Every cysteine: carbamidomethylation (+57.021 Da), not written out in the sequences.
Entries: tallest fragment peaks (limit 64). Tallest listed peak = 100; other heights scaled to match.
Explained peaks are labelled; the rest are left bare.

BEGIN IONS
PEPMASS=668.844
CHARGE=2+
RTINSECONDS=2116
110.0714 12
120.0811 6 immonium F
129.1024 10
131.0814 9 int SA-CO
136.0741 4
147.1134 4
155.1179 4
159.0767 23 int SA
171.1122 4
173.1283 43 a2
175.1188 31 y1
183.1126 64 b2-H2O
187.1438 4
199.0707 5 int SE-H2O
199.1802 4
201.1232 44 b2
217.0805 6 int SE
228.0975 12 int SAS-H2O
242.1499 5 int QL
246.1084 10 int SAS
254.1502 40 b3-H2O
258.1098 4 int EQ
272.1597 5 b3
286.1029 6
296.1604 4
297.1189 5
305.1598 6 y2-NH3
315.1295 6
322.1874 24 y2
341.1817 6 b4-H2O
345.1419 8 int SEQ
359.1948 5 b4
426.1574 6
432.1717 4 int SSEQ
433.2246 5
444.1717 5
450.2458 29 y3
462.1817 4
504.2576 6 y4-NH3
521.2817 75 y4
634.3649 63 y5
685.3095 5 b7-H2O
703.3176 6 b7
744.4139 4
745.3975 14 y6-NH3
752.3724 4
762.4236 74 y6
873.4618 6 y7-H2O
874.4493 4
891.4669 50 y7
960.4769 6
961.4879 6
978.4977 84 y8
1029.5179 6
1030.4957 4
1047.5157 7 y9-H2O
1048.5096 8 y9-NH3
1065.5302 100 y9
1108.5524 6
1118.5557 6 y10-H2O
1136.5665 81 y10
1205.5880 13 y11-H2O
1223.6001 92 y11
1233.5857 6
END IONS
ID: ISASSEQLAQFR (0.99)
Modified residues: none
Chemical formula: C57H93N17O20
Bond coverage: 11 of 11
Measured neutral mass: 1335.673 Da
Peptide ends: one end was not made by the enzyme
Residues whose order the peaks leave open: none

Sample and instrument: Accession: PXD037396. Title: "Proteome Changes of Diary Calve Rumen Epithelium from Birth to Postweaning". The sample comes from Bos taurus. The peptides come from proteins digested with trypsin. The instrument was Q Exactive HF, and the fragmentation method was HCD.